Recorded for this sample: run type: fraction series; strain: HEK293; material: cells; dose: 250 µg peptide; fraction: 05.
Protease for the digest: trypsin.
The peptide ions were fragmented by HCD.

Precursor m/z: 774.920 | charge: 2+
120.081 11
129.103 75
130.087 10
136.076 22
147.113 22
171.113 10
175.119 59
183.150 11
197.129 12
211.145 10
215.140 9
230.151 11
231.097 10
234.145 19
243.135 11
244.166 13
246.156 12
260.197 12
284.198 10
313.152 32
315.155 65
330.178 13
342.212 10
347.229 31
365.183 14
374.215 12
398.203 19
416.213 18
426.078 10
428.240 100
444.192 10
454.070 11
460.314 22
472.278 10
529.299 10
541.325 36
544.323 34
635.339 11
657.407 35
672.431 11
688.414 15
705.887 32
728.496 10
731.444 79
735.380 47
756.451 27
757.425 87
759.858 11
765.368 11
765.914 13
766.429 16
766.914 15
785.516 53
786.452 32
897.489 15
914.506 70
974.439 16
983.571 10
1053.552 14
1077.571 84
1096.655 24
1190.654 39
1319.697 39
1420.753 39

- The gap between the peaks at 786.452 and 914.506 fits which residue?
  The gap amounts to 128.054; the matching residue is glutamine (Q) at residue mass 128.059.

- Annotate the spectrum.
  m/z 175.119: y1 +R
m/z 246.156: y2 +A
m/z 374.215: y3 +Q
m/z 544.323: y5 +GL
m/z 657.407: y6 +L
m/z 786.452: y7 +E
m/z 914.506: y8 +Q
m/z 1077.571: y9 +Y
m/z 1190.654: y10 +L
m/z 1319.697: y11 +E
m/z 1420.753: y12 +T
m/z 230.151: b2 +KT
m/z 472.278: b4 +EL
m/z 635.339: b5 +Y
m/z 897.489: y8-17
m/z 765.914: precursor-18^2+
m/z 284.198: internal LGL
m/z 136.076: Y immonium

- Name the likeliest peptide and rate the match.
  KTELYQELGLQAR
Match confidence: confident